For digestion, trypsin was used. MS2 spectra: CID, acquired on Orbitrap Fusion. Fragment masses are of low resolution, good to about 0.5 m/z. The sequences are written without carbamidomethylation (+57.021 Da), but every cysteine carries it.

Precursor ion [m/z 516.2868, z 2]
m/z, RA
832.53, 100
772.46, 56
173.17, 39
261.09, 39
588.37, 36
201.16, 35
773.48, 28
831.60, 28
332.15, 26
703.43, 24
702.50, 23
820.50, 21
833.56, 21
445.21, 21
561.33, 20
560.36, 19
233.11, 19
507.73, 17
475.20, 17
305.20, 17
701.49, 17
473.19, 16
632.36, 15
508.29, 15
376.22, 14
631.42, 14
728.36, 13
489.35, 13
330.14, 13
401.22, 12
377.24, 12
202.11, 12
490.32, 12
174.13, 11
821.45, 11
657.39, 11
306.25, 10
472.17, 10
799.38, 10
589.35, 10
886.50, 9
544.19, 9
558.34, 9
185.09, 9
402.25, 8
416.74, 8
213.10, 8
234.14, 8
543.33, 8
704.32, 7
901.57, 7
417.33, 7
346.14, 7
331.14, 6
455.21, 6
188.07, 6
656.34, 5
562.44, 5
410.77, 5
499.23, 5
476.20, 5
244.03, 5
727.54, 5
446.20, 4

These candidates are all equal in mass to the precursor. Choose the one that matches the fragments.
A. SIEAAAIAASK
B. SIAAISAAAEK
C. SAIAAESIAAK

Choice A (SIEAAAIAASK). Match counts for b and y ions: 16 for A, 5 for B and 4 for C.

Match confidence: secure, 99%
Peak labels:
mz,ion
173.17,a2
201.16,b2
831.60,y9
702.50,y8
560.36,y6
305.20,y3
376.22,y4
631.42,y7
489.35,y5
330.14,b3
401.22,b4
472.17,b5
234.14,y2
455.21,b5-NH3
656.34,b7
727.54,b8